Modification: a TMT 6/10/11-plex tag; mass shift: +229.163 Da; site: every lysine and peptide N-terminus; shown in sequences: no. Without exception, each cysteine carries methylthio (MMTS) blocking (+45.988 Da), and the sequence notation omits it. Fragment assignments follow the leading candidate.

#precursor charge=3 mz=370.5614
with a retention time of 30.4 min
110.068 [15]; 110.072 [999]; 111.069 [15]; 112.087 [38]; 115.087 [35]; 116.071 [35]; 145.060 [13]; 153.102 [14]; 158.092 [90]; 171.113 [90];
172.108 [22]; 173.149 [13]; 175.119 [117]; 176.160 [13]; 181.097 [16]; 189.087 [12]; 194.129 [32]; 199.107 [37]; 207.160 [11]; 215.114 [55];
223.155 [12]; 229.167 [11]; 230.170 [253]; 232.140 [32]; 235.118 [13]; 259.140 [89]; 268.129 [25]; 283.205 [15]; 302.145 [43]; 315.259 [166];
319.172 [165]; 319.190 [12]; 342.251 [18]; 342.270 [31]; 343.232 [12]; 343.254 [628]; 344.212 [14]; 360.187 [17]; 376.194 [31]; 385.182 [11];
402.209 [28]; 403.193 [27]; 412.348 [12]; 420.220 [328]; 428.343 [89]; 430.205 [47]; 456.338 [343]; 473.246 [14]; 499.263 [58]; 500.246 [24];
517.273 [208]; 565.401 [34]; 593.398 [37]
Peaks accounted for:
  110.072 imm H
  343.254 b1+
  456.338 b2+
  420.220 y4+
  230.170 intact tag
  517.273 y5+
  315.259 a1+
  319.172 y3+
  175.119 y1+
  171.113 PT-CO internal
  158.092 y1-NH3+
  428.343 a2+
  259.140 y5++
  499.263 y5-H2O+
  215.114 y2-NH3+
  302.145 y3-NH3+
  112.087 imm R-NH3
  199.107 PT internal
  593.398 b3+
  565.401 a3+
  232.140 y2+
  402.209 y4-H2O+
  403.193 y4-NH3+
  500.246 y5-NH3+
  181.097 PT-H2O internal
  235.118 HP internal
  145.060 SG internal
  189.087 TS internal
Possible identities:
- LIHPTSGR - 99%
Molecular formula: C46[13C]4H85N14[15N]O13
Calculated mass: 1108.6556 Da
Mass error: +6.1 ppm
Intensity explained: 89%
Backbone bonds with an ion: 7 of 7
Protein match: Adenylate kinase 2, mitochondrial (AK2, A0A5F9DRD9)
Position in protein: 163-170
Species: Oryctolagus cuniculus
Neutral mass: 1108.662 Da
Order taken from the database: none

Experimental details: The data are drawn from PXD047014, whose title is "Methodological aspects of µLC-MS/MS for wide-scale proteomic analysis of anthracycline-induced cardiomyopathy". This sample is of Oryctolagus cuniculus origin. Sample details: strain: New Zealand White; material: left ventricular myocardium; tmt channels: daunorubicin-treated and saline control, 3 animals each. Proteins were cut into peptides with trypsin. MS/MS on Q Exactive, fragmentation by HCD.